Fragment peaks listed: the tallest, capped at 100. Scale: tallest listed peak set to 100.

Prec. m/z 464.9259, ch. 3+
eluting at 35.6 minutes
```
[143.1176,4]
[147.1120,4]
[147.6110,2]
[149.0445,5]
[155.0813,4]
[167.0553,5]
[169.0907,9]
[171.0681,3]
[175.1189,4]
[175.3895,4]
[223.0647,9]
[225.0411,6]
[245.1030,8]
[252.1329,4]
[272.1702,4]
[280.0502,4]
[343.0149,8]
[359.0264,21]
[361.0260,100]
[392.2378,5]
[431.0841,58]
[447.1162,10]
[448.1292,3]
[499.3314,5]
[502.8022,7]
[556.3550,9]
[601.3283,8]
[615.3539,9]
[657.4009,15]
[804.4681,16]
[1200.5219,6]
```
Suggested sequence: YGPATVFTGPVRK - confident
Mods: none
Formula: C65H101N17O17
Error: -0.2 ppm
Share of listed intensity explained: 18%
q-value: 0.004
Neutral mass: 1391.756 Da
Order taken from the database: G2-A4, T5-V6, P10-R12
Annotated peaks: 147.1120 is y1, 499.3314 is y4, 502.8022 is y9++, 556.3550 is y5, 615.3539 is y12++, 657.4009 is y6, 804.4681 is y7

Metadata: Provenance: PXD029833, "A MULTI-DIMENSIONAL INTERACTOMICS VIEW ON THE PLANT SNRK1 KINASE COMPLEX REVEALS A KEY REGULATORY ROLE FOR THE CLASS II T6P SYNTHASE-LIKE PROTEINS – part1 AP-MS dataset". The analysed material came from Arabidopsis thaliana. Protease used: trypsin.